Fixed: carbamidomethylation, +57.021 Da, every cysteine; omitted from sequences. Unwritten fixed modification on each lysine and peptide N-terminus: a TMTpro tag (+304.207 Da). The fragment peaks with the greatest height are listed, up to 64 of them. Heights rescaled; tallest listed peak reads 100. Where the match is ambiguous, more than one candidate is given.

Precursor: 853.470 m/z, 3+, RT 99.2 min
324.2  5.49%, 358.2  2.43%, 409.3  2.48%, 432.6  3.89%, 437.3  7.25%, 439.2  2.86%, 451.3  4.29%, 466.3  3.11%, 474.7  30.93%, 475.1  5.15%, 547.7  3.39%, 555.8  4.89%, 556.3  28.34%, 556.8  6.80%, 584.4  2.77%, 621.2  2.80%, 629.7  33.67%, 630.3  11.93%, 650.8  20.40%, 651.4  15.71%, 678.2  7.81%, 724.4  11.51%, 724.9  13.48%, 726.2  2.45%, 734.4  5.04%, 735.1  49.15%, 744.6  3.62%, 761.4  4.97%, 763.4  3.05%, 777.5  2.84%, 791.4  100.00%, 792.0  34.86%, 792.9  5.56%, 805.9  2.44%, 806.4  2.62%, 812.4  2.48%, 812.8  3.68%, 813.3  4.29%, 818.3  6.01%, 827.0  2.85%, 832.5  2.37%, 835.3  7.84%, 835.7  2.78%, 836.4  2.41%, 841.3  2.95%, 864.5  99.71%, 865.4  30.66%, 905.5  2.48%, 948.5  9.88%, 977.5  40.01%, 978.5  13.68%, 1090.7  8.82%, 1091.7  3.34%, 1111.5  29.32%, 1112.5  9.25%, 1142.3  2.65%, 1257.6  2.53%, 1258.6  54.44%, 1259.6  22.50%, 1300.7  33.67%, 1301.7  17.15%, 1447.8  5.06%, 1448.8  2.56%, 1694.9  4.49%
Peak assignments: 864.5 y7 | 432.6 y7++ | 977.5 y8 +I | 1090.7 y9 +L | 1300.7 y11 +PL | 650.8 y11++ | 1447.8 y12 +F | 724.4 y12++ | 806.4 y13++ +Y | 763.4 b5 | 948.5 b7 +NA | 474.7 b7++ | 1111.5 b8 +Y | 556.3 b8++ | 1258.6 b9 +F | 629.7 b9++ | 678.2 b10++ +P | 735.1 b11++ +L | 791.4 b12++ +L | 1694.9 b13 +I | 1142.3 b18++ | 621.2 y5-H2O | 832.5 y14-H2O++ | 865.4 y7 isotope | 978.5 y8 isotope | 1091.7 y9 isotope | 1112.5 b8 isotope | 1259.6 b9 isotope | 1301.7 y11 isotope | 1448.8 y12 isotope
Best hit: ATGTQNAYFPLLIPQSYLTR
Conf.: fairly high
Formula: C112[13C]7H185N27[15N]2O33
Theoretical neutral mass: 2557.3865 Da
Share of listed intensity explained: 78%
Bond coverage: 9 of 19
Source protein: Proline--tRNA ligase (proS, A0A291QGG4)
Protein positions: 63-82
Protein's organism: Streptomyces formicae
Residues the ladder does not order: A1-Q5, N6-A7, P14-L18, T19-R20

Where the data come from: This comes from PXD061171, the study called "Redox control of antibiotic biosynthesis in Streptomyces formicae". Taxon: Streptomyces formicae. Proteolysis was carried out with trypsin. Fragmentation by CID; spectra measured on Orbitrap Eclipse. The fragment scans are low resolution (about ±0.5 m/z).